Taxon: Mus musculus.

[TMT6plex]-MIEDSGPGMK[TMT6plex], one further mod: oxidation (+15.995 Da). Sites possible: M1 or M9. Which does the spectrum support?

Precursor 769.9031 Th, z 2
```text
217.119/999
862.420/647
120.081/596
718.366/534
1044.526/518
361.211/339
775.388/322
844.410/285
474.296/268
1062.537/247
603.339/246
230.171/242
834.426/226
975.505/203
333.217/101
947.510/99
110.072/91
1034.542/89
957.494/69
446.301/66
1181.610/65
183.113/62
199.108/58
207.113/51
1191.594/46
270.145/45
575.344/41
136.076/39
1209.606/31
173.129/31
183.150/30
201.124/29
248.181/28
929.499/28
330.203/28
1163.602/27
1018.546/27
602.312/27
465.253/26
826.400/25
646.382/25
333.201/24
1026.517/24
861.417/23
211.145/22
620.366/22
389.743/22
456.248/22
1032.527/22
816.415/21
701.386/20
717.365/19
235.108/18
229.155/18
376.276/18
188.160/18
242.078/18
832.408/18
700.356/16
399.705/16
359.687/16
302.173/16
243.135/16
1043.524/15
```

The site that agrees with b1 at 361.211, b4 at 718.366 and b6 at 862.420 is M9 and not M1. M9 is the site: [TMT6plex]-MIEDSGPGM[Oxidation]K[TMT6plex].

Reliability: 98%
Fragment matches:
- y1 +K[TMT6plex], 376.276
- b1 +[TMT6plex]-M, 361.211
- b2 +I, 474.296
- b3 +E, 603.339
- b4 +D, 718.366
- b6 +SG, 862.420
- b4-H2O, 700.356
- b6-H2O, 844.410
- a1, 333.217
- a2, 446.301
- a3, 575.344
- a6, 834.426
- intact tag, 230.171